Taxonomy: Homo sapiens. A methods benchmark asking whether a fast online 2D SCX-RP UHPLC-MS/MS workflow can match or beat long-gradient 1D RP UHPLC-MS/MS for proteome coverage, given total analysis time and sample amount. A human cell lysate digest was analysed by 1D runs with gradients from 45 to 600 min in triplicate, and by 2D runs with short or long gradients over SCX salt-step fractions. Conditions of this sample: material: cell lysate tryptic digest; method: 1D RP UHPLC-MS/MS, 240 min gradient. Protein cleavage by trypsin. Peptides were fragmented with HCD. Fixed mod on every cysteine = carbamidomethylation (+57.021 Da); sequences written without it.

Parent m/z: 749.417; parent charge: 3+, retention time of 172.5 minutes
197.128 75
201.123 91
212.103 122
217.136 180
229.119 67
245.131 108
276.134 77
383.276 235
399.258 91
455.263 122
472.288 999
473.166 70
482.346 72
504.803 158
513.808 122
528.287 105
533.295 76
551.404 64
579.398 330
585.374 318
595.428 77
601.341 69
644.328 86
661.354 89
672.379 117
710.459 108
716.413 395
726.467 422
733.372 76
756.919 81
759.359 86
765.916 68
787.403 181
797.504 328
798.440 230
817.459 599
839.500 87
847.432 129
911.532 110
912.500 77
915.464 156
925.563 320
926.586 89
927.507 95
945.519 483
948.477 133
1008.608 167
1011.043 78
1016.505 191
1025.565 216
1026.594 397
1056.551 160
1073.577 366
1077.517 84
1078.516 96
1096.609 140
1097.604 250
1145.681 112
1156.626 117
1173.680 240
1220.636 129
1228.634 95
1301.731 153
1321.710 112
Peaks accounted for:
y4	472.288
y5	585.374
y6	716.413
y7	817.459
y8	945.519
y9	1073.577
y10	1220.636
y11 2+	661.354
b3	383.276
b5	579.398
b6	726.467
b7	797.504
b7 2+	399.258
b8	925.563
b9 2+	513.808
b10	1173.680
b11	1301.731
y4-NH3	455.263
y8-H2O	927.507
y9-NH3	1056.551
y9-H2O 2+	528.287
b9-H2O	1008.608
b9-H2O 2+	504.803
b13-H2O 2+	756.919
a5	551.404
a10	1145.681
PV internal	197.128
SI internal	201.123
ML-CO internal	217.136
ML internal	245.131
FQ internal	276.134
Suggested sequence: RLLPVFAQTFQQTMLPSIR, probability 99%
Mods: none; Formula: C103H168N28O26S; Backbone bonds with an ion: 12 of 18; Neutral mass: 2245.229 Da